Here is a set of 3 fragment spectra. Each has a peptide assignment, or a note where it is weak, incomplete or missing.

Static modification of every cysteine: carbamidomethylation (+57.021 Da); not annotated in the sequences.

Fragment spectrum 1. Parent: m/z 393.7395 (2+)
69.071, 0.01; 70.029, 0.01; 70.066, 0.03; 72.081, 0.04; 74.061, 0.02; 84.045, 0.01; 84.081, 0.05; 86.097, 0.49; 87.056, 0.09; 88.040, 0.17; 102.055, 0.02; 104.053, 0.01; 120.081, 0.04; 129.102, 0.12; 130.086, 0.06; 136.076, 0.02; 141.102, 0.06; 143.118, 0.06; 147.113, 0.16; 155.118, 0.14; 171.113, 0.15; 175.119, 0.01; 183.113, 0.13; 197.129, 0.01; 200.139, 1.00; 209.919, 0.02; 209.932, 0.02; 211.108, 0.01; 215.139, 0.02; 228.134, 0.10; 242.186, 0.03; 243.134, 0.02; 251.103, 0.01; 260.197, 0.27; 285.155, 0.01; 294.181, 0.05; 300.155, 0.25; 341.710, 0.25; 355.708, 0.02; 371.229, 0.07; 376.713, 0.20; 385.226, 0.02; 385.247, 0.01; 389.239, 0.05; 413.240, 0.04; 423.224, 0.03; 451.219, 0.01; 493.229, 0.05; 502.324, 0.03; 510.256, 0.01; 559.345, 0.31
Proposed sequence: NLGLEIK
Conf.: moderate
Alternatives: NIGLEIK (very low)
These differ only by I and L, which have the same mass.
Peak annotations, taking the likeliest candidate: Imm-E-H2O = 84.045 | Imm-K-NH3 = 84.081 | Imm-L/I = 86.097 | a1 = 87.056 | Imm-E = 102.055 | y1-H2O = 129.102 | y1-NH3 = 130.086 | LG-CO internal = 143.118 | y1 = 147.113 | LG internal = 171.113 | a2 = 200.139 | b2-NH3 = 211.108 | LE-CO internal = 215.139 | b2 = 228.134 | y2-H2O = 242.186 | LE internal = 243.134 | y2 = 260.197 | b3 = 285.155 | GLE internal = 300.155 | y3-H2O = 371.229 | p-NH3²⁺ = 385.226 | y3 = 389.239 | LGLE internal = 413.240 | y4 = 502.324 | b5-NH3 = 510.256 | y5 = 559.345

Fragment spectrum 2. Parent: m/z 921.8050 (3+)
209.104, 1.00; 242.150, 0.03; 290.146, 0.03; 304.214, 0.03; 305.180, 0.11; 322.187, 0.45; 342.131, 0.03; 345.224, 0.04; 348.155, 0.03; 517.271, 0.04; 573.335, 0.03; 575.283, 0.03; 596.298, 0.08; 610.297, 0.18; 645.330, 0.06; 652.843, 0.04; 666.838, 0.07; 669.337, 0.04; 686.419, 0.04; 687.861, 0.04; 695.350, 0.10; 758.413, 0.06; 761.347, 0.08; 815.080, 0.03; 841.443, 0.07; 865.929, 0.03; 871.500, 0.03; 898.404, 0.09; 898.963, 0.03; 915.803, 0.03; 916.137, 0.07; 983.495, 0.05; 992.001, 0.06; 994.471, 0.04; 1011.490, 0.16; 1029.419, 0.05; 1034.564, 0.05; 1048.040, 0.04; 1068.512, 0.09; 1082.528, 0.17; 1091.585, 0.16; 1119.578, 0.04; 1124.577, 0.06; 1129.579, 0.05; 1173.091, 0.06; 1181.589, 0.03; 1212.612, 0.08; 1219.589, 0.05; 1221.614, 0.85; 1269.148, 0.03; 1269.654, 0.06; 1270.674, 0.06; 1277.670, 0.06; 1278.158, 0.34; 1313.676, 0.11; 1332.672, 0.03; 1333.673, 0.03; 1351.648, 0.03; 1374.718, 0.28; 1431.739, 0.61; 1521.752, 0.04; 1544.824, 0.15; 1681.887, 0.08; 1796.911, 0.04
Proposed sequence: HALPSYLNADHLGPWGIYLQQVDR
Conf.: very high
Modifications: none; Source protein: Glutamate dehydrogenase (gdhA1, Q0KEF0); Residues: 14-37
Peak annotations: b2 = 209.104 | LQ internal = 242.150 | y2 = 290.146 | b3 = 322.187 | PSY internal = 348.155 | y4 = 517.271 | PSYLN internal = 575.283 | b11²⁺ = 610.297 | y5 = 645.330 | b12²⁺ = 666.838 | b6 = 669.337 | y11²⁺ = 687.861 | b13²⁺ = 695.350 | y6 = 758.413 | y14²⁺ = 841.443 | y15²⁺ = 898.963 | p-H2O³⁺ = 915.803 | p-NH3³⁺ = 916.137 | y8 = 1034.564 | y18²⁺ = 1048.040 | b10 = 1082.528 | y9 = 1091.585 | y19²⁺ = 1129.579 | y20²⁺ = 1173.091 | y21-H2O²⁺ = 1212.612 | b11 = 1219.589 | y21²⁺ = 1221.614 | y22-H2O²⁺ = 1269.148 | y22-NH3²⁺ = 1269.654 | y10 = 1277.670 | y22²⁺ = 1278.158 | y23²⁺ = 1313.676 | b12 = 1332.672 | b12 M+1 = 1333.673 | y11 = 1374.718 | y12 = 1431.739 | y13 = 1544.824 | y14 = 1681.887 | y15 = 1796.911

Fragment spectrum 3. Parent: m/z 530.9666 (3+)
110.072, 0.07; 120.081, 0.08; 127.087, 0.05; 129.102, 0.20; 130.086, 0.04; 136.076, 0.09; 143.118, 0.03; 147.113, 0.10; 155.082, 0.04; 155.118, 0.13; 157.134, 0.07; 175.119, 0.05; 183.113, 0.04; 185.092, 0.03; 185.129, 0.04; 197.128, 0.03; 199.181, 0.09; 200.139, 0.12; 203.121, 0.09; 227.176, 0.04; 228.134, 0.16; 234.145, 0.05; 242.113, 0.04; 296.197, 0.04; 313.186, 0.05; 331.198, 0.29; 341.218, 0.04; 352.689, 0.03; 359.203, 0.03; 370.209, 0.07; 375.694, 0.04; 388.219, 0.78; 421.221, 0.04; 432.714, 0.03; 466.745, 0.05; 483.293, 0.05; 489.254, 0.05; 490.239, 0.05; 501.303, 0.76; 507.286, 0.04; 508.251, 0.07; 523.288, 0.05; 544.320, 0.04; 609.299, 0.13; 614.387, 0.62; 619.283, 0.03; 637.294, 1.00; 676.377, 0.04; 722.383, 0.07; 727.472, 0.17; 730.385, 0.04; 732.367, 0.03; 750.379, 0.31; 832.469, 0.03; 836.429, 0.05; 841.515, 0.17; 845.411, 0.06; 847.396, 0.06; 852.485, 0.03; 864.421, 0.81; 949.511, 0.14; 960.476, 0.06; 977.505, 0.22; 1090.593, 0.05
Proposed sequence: RYTSEINIIIGPSK
Conf.: very high
Modifications: none; Source protein: Glutamate dehydrogenase (gdhA1, Q0KEF0); Residues: 147-160
Peak annotations: GP-CO internal = 127.087 | y1-H2O = 129.102 | y1-NH3 = 130.086 | Imm-Y = 136.076 | y1 = 147.113 | GP internal = 155.082 | PS internal = 185.092 | II-CO internal = 199.181 | IN-CO internal = 200.139 | II internal = 227.176 | IN internal = 228.134 | y2 = 234.145 | GPS internal = 242.113 | y3-H2O = 313.186 | y3 = 331.198 | INI internal = 341.218 | y4-H2O = 370.209 | b6²⁺ = 375.694 | y4 = 388.219 | b3 = 421.221 | b7²⁺ = 432.714 | y5-H2O = 483.293 | b8²⁺ = 489.254 | b4-H2O = 490.239 | y5 = 501.303 | b4 = 508.251 | a5 = 609.299 | y6 = 614.387 | b5-H2O = 619.283 | b5 = 637.294 | a6 = 722.383 | y7 = 727.472 | b6-H2O = 732.367 | b6 = 750.379 | a7 = 836.429 | y8 = 841.515 | b7-NH3 = 847.396 | b7 = 864.421 | a8 = 949.511 | b8-NH3 = 960.476 | b8 = 977.505 | b9 = 1090.593

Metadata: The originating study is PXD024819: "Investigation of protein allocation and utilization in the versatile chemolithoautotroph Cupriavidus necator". The origin of the sample is Cupriavidus necator H16. The protease here was trypsin. The spectra come from Q Exactive HF, and fragmentation was by HCD.